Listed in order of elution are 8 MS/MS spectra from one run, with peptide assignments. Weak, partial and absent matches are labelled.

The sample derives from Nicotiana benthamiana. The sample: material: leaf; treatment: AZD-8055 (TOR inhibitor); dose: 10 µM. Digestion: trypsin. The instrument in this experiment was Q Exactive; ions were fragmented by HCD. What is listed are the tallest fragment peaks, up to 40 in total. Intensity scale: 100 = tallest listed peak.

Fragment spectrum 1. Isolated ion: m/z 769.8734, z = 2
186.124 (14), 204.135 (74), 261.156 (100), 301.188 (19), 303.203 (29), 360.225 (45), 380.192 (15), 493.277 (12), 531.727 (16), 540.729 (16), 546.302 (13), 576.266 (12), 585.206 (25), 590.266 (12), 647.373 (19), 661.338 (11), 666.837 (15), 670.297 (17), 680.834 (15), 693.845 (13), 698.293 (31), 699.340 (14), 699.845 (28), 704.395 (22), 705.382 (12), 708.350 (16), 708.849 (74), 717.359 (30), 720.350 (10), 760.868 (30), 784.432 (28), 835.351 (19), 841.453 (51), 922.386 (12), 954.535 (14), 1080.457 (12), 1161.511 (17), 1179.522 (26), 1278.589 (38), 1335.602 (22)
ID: no reliable match

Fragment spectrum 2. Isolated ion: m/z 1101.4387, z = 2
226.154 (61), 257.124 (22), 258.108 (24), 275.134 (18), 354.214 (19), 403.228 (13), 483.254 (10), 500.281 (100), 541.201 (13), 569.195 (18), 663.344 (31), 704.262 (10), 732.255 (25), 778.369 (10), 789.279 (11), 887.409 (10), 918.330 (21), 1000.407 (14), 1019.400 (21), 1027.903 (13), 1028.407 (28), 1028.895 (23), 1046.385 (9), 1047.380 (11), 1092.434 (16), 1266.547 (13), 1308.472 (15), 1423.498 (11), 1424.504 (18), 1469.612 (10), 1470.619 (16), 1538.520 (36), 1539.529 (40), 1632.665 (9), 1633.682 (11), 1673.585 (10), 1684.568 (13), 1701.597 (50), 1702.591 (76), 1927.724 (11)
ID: SDGGDHYGEQFDDDYPKQQ isolated at M+1 [99%]
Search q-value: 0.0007
Ions assigned:
226.154 61 internal PK
257.124 22 y2-H2O
258.108 24 y2-NH3
275.134 18 y2
354.214 19 internal PKQ
403.228 13 y3
483.254 10 y4-NH3
500.281 100 y4
541.201 13 a6
569.195 18 b6
663.344 31 y5
704.262 10 a7
732.255 25 b7
778.369 10 y6
789.279 11 b8
887.409 10 unassigned
918.330 21 b9
1000.407 14 unassigned
1019.400 21 b18-NH3^2+
1027.903 13 b18^2+
1028.407 28 b18^2+ iso1
1028.895 23 unassigned
1046.385 9 b10
1047.380 11 b10 iso1
1092.434 16 parent-NH3^2+
1266.547 13 unassigned
1308.472 15 b12
1423.498 11 b13
1424.504 18 b13 iso1
1469.612 10 y12
1470.619 16 y12 iso1
1538.520 36 b14
1539.529 40 b14 iso1
1632.665 9 y13
1633.682 11 unassigned
1673.585 10 a15
1684.568 13 b15-NH3
1701.597 50 b15
1702.591 76 b15 iso1
1927.724 11 unassigned

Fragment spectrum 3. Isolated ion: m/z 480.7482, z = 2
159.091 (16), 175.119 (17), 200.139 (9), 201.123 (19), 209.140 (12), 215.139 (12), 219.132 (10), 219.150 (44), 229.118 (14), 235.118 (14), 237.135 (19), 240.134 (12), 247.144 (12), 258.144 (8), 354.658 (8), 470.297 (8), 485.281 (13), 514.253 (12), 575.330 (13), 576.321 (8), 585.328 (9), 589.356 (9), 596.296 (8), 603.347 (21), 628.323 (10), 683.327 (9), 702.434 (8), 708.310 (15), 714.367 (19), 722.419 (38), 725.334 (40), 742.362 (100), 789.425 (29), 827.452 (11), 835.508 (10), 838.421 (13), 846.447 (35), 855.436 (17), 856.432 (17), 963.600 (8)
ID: NGWRVELS [99%]
Error: -0.7 ppm | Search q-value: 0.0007 | Cleavage: one end was not made by the enzyme
Ions assigned:
159.091 16 W immonium
175.119 17 unassigned
200.139 9 unassigned
201.123 19 y2-H2O
209.140 12 unassigned
215.139 12 unassigned
219.132 10 y2
219.150 44 unassigned
229.118 14 internal VE
235.118 14 unassigned
237.135 19 unassigned
240.134 12 unassigned
247.144 12 unassigned
258.144 8 unassigned
354.658 8 unassigned
470.297 8 unassigned
485.281 13 unassigned
514.253 12 b4
575.330 13 unassigned
576.321 8 unassigned
585.328 9 y5-H2O
589.356 9 unassigned
596.296 8 b5-NH3
603.347 21 y5
628.323 10 unassigned
683.327 9 unassigned
702.434 8 unassigned
708.310 15 unassigned
714.367 19 a6
722.419 38 unassigned
725.334 40 b6-NH3
742.362 100 b6
789.425 29 y6
827.452 11 a7
835.508 10 unassigned
838.421 13 b7-NH3
846.447 35 y7
855.436 17 b7
856.432 17 b7 iso1
963.600 8 unassigned

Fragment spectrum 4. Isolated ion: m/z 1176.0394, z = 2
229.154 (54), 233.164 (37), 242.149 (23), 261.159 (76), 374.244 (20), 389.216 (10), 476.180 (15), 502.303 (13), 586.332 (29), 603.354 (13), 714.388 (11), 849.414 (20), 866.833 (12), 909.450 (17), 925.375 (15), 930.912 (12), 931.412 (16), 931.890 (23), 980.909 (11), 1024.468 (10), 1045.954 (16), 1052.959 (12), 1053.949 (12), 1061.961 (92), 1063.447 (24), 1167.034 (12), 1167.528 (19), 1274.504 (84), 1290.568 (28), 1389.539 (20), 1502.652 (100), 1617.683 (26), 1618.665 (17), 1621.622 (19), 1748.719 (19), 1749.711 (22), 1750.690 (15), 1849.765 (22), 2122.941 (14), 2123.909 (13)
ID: LFIQTMDPDHEDRFDFDPL [99%]
Error: +2.8 ppm | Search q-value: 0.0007 | Cleavage: one end was not made by the enzyme
Ions assigned:
229.154 54 y2
233.164 37 a2
242.149 23 internal IQ
261.159 76 b2
374.244 20 b3
389.216 10 internal FIQ
476.180 15 internal QTMD
502.303 13 b4
586.332 29 b5-NH3
603.354 13 b5
714.388 11 unassigned
849.414 20 b7
866.833 12 unassigned
909.450 17 y7
925.375 15 y15^2+
930.912 12 b15^2+
931.412 16 b15^2+ iso1
931.890 23 unassigned
980.909 11 y16-NH3^2+
1024.468 10 y8
1045.954 16 y17^2+
1052.959 12 b17-H2O^2+
1053.949 12 unassigned
1061.961 92 b17^2+
1063.447 24 unassigned
1167.034 12 parent-H2O^2+
1167.528 19 parent-NH3^2+
1274.504 84 unassigned
1290.568 28 y10
1389.539 20 unassigned
1502.652 100 y12
1617.683 26 y13
1618.665 17 unassigned
1621.622 19 unassigned
1748.719 19 y14
1749.711 22 y14 iso1
1750.690 15 unassigned
1849.765 22 y15
2122.941 14 b17
2123.909 13 unassigned

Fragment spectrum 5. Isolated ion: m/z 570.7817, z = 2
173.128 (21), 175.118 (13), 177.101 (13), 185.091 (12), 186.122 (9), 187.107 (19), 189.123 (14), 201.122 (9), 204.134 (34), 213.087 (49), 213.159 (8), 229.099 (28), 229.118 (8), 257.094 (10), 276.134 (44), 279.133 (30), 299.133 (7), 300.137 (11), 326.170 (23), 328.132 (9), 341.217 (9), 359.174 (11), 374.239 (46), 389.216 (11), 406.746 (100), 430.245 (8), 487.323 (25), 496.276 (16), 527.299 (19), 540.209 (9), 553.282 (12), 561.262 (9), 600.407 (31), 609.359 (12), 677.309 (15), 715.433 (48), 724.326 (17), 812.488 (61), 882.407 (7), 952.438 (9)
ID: FQIGDYLDVA [85%]
Error: -0.9 ppm | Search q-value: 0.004 | Cleavage: one end was not made by the enzyme
Ions assigned:
173.128 21 unassigned
175.118 13 unassigned
177.101 13 unassigned
185.091 12 unassigned
186.122 9 unassigned
187.107 19 unassigned
189.123 14 y2
201.122 9 unassigned
204.134 34 unassigned
213.087 49 unassigned
213.159 8 unassigned
229.099 28 unassigned
229.118 8 unassigned
257.094 10 unassigned
276.134 44 b2
279.133 30 unassigned
299.133 7 unassigned
300.137 11 unassigned
326.170 23 unassigned
328.132 9 unassigned
341.217 9 unassigned
359.174 11 unassigned
374.239 46 unassigned
389.216 11 b3
406.746 100 unassigned
430.245 8 unassigned
487.323 25 unassigned
496.276 16 unassigned
527.299 19 unassigned
540.209 9 unassigned
553.282 12 unassigned
561.262 9 b5
600.407 31 unassigned
609.359 12 unassigned
677.309 15 y6-H2O
715.433 48 unassigned
724.326 17 b6
812.488 61 unassigned
882.407 7 unassigned
952.438 9 b8

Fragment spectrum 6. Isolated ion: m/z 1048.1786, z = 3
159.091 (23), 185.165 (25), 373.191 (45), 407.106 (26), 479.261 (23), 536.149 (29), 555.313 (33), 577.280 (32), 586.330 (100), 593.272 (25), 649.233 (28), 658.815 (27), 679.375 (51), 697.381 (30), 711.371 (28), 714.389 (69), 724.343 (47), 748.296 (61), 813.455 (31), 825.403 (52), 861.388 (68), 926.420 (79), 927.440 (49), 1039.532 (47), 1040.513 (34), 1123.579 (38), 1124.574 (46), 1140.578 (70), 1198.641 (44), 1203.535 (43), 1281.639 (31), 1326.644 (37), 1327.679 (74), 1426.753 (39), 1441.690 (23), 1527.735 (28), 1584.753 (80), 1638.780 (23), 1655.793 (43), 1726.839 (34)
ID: VIC[+57.0215]MDEIPSSALVAAGSNWTLTTFSDVEK isolated at M+1 [99%]
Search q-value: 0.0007
Ions assigned:
159.091 23 W immonium
185.165 25 a2
373.191 45 b3
407.106 26 internal C[+57.0215]MD
479.261 23 unassigned
536.149 29 internal C[+57.0215]MDE
555.313 33 internal PSSALV
577.280 32 y5
586.330 100 unassigned
593.272 25 unassigned
649.233 28 unassigned
658.815 27 unassigned
679.375 51 unassigned
697.381 30 unassigned
711.371 28 unassigned
714.389 69 unassigned
724.343 47 y6
748.296 61 b6
813.455 31 unassigned
825.403 52 y7
861.388 68 b7
926.420 79 unassigned
927.440 49 unassigned
1039.532 47 y9
1040.513 34 y20-NH3^2+
1123.579 38 unassigned
1124.574 46 unassigned
1140.578 70 y10
1198.641 44 unassigned
1203.535 43 b11
1281.639 31 unassigned
1326.644 37 y11
1327.679 74 unassigned
1426.753 39 unassigned
1441.690 23 unassigned
1527.735 28 y13
1584.753 80 y14
1638.780 23 y15-NH3
1655.793 43 y15
1726.839 34 y16

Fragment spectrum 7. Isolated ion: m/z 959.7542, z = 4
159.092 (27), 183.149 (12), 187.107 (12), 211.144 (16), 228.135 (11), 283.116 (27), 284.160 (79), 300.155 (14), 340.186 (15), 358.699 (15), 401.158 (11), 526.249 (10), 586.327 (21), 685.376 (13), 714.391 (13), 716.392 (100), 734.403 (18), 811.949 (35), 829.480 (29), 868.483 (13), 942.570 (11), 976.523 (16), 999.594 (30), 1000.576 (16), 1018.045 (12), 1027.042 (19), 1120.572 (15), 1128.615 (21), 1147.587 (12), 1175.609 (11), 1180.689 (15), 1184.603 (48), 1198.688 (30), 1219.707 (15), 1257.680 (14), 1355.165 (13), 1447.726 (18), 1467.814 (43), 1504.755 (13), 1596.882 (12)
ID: RIVGLHQITSITSTDITDTWEPLEEGLLPLETTR isolated at M+1 [85%]
Ions assigned:
159.092 27 W immonium
183.149 12 internal PL-CO
187.107 12 unassigned
211.144 16 internal PL
228.135 11 unassigned
283.116 27 unassigned
284.160 79 unassigned
300.155 14 internal EGL
340.186 15 internal EPL
358.699 15 y6^2+
401.158 11 unassigned
526.249 10 internal PLEEG
586.327 21 unassigned
685.376 13 unassigned
714.391 13 unassigned
716.392 100 y6
734.403 18 y13^2+
811.949 35 b15^2+
829.480 29 y7
868.483 13 b16^2+
942.570 11 y8
976.523 16 b18^2+
999.594 30 y9
1000.576 16 unassigned
1018.045 12 b19-H2O^2+
1027.042 19 b19^2+
1120.572 15 unassigned
1128.615 21 y10
1147.587 12 unassigned
1175.609 11 b21-H2O^2+
1180.689 15 unassigned
1184.603 48 b21^2+
1198.688 30 unassigned
1219.707 15 unassigned
1257.680 14 y11
1355.165 13 unassigned
1447.726 18 unassigned
1467.814 43 y13
1504.755 13 unassigned
1596.882 12 unassigned

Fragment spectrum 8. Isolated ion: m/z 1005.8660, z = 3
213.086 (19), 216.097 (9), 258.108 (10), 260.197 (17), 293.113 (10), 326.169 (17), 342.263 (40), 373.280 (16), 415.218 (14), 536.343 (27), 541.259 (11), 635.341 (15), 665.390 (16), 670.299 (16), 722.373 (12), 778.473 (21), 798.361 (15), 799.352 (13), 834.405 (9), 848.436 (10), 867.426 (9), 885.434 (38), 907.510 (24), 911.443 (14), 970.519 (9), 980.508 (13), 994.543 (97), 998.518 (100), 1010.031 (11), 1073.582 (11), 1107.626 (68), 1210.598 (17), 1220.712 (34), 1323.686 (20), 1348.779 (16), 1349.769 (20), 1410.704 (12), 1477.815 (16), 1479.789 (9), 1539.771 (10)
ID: KYETLSYLPDLSQEQLLSE[+14.0157]VEYLLK [35%]; or KYETLSYLPDLSQEQLLSEVE[+14.0157]YLLK [35%]
Ions assigned (first sequence):
213.086 19 internal PD
216.097 9 internal SQ
258.108 10 internal QE
260.197 17 y2
293.113 10 internal YE
326.169 17 internal LPD
342.263 40 unassigned
373.280 16 y3
415.218 14 unassigned
536.343 27 y4
541.259 11 internal PDLSQ
635.341 15 b5
665.390 16 y5
670.299 16 internal PDLSQE
722.373 12 b6
778.473 21 unassigned
798.361 15 unassigned
799.352 13 unassigned
834.405 9 b14^2+
848.436 10 unassigned
867.426 9 b7-H2O
885.434 38 b7
907.510 24 y7
911.443 14 unassigned
970.519 9 a8
980.508 13 b8-H2O
994.543 97 y8
998.518 100 b8
1010.031 11 unassigned
1073.582 11 unassigned
1107.626 68 y9
1210.598 17 b10
1220.712 34 y10
1323.686 20 b11
1348.779 16 y11
1349.769 20 unassigned
1410.704 12 b12
1477.815 16 y12
1479.789 9 unassigned
1539.771 10 unassigned